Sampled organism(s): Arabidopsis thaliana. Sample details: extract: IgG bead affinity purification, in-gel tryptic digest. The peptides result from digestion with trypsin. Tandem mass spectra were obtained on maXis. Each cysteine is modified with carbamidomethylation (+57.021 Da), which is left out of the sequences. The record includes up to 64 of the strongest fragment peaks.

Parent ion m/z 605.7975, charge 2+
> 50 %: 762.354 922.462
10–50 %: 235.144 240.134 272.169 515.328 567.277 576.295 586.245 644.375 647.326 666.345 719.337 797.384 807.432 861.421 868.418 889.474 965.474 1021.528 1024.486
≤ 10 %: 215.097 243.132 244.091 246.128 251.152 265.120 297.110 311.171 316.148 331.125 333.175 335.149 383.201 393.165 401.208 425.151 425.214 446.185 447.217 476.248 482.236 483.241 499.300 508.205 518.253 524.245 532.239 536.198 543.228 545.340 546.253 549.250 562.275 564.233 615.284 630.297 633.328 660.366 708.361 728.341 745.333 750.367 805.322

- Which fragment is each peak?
  y(2) = 335.149; y(3)-NH3 = 446.185; b(5)-H2O = 546.253; y(9) 2+ = 562.275; y(4) = 576.295; y(5)-NH3 = 630.297; y(5) = 647.326; y(6)-NH3 = 745.333; y(6) = 762.354; y(7) = 861.421; y(8) = 1024.486

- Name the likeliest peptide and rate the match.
    SVYVDALQCR (confidence 0.99)